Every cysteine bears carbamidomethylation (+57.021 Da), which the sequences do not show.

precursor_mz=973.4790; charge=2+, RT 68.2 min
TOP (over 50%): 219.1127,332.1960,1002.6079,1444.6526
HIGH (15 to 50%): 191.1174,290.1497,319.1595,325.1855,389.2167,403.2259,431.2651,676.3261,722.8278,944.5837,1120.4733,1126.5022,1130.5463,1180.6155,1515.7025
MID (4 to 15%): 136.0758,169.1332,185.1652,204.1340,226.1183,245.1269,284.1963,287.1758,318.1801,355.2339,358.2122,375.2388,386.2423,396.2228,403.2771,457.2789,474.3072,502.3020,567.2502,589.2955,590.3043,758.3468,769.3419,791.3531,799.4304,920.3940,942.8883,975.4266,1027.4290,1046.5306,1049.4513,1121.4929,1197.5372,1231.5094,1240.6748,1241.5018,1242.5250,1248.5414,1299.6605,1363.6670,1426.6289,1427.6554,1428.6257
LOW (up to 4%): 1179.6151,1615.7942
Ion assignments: 191.12 (a2) | 204.13 (y2) | 219.11 (b2) | 284.20 (internal-ALV) | 319.16 (y3) | 325.19 (internal-PVQ) | 332.20 (b3) | 355.23 (internal-ALVA) | 396.22 (internal-APVQ) | 431.27 (b4) | 474.31 (a5) | 502.30 (b5) | 589.30 (y6) | 676.33 (y7) | 722.83 (y14 2+) | 758.35 (y15 2+) | 791.35 (y8) | 920.39 (y9) | 1120.47 (y11) | 1231.51 (y12-NH3) | 1248.54 (y12) | 1444.65 (y14) | 1515.70 (y15)
Ranking:
  FALVAPVQAEEDSGNVN[Deamidated]GK: 85%
  FALVAPVQAEEDSGN[Deamidated]VNGK: 10%
Same sequence; the site is what is uncertain.
PTMs: deamidation on N17
Theoretical neutral mass: 1944.9429 Da
Explained intensity: 52%
Protein: Histone-lysine N-methyltransferase NSD2 (NSD2, O96028)
Location: 506-524
Species: Homo sapiens

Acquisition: Organism of origin: Homo sapiens. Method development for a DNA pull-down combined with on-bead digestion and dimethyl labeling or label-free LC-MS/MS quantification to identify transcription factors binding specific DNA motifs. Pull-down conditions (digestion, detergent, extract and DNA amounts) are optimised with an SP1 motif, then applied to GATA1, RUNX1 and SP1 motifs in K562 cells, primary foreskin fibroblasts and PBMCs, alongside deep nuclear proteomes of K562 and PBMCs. Recorded for this sample: method: label-free. Proteolysis was carried out with trypsin. Fragmentation was done with HCD.